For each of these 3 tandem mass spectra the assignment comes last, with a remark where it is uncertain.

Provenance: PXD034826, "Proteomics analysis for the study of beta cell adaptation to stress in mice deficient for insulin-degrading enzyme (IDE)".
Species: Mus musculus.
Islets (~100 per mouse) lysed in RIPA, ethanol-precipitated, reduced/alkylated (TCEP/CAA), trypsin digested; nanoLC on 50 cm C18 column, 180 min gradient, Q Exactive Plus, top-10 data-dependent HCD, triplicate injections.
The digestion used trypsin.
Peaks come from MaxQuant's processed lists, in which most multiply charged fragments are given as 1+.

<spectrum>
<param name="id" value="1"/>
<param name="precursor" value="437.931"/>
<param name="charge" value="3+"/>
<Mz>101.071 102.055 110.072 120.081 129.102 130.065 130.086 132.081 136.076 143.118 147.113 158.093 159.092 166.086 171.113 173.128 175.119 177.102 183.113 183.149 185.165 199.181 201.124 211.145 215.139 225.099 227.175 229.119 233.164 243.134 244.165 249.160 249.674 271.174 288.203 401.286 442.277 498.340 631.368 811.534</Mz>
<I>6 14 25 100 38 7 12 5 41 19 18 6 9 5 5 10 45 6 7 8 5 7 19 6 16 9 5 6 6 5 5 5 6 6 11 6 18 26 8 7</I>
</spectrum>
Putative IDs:
1. IYSHSLLPIIR, probability 0.99
Chemical formula: C62H102N16O15 | Residues whose order the peaks leave open: I1-H4, S5-L7
Marked peaks:
110.072 H immonium
136.076 Y immonium
158.093 y1-NH3
175.119 y1
249.160 a2
249.674 y4^2+
271.174 y2-NH3
288.203 y2
401.286 y3
498.340 y4
811.534 y7

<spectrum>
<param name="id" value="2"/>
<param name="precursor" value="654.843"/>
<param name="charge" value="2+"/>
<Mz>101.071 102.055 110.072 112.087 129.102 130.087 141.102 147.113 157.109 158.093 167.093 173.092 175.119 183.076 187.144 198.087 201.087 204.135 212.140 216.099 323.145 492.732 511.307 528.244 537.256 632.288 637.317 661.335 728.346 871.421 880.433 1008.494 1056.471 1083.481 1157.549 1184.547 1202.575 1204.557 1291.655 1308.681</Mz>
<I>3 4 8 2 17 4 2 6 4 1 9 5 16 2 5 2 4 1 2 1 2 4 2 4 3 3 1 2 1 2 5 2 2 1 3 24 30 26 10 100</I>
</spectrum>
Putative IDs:
1. RHEVEQQNIR, probability 0.60
2. KQATATEGDIFK, probability 0.10
Another sequence also explains some of the peaks.
Marked peaks under the best match:
101.071 Q immonium
102.055 E immonium
110.072 H immonium
112.087 R-NH3 immonium
157.109 y1-H2O
158.093 y1-NH3
175.119 y1
1308.681 p

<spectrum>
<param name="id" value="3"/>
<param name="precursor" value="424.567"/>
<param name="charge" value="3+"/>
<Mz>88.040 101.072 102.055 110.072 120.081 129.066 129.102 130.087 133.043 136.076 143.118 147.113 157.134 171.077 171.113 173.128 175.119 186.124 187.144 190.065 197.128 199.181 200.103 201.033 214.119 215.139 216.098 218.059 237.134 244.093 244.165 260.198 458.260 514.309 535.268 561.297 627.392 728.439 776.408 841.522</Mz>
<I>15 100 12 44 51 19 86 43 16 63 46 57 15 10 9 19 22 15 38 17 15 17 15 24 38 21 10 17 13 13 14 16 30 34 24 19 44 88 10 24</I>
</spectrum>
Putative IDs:
1. GC[Carbamidomethyl]GGVITLNRPK, probability 0.99
Chemical formula: C53H94N18O16S | Residues whose order the peaks leave open: G1-C2, G3-V5, N9-R10
Marked peaks:
129.102 y1-H2O
130.087 y1-NH3
133.043 C(cam) immonium
147.113 y1
190.065 a2
214.119 internal GGV
218.059 b2
244.165 y2
514.309 y4
627.392 y5
728.439 y6
841.522 y7